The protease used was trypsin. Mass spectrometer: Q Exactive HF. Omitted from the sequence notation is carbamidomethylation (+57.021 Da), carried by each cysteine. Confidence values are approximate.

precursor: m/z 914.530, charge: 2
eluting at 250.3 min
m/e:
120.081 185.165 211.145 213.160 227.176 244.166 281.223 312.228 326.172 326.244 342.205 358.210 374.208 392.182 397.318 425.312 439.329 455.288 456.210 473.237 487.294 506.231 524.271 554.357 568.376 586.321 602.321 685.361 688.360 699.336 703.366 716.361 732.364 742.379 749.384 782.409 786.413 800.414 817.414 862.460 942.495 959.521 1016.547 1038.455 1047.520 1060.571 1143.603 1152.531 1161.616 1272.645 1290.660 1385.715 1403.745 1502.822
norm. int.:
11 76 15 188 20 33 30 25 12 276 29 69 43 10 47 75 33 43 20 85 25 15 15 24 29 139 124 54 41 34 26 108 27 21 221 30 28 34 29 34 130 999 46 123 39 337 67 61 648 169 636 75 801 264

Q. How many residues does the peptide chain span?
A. Residues: 16.

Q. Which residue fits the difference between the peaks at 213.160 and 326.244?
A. gap=113.084; residue=leucine or isoleucine (L/I); residue mass=113.084

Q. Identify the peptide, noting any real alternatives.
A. VLLVLETTPLYLDNPK (very high)

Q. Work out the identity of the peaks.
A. y2 244.166, y3 358.210, y4 473.237, y5 586.321, y6 749.384, y8 959.521, y9 1060.571, y10 1161.616, y11 1290.660, y12 1403.745, y13 1502.822, b2 213.160, b3 326.244, b4 425.312, y4-NH3 456.210, y6-NH3 732.364, y8-NH3 942.495, y10-H2O 1143.603, y11-H2O 1272.645, a2 185.165, a4 397.318, internal PL 211.145, internal LL 227.176, internal VLE 342.205, internal PLY 374.208, internal YLD 392.182, internal LLVL 439.329, internal LVLE 455.288, internal PLYL 487.294, internal PLYLD 602.321, internal PLYLDN 716.361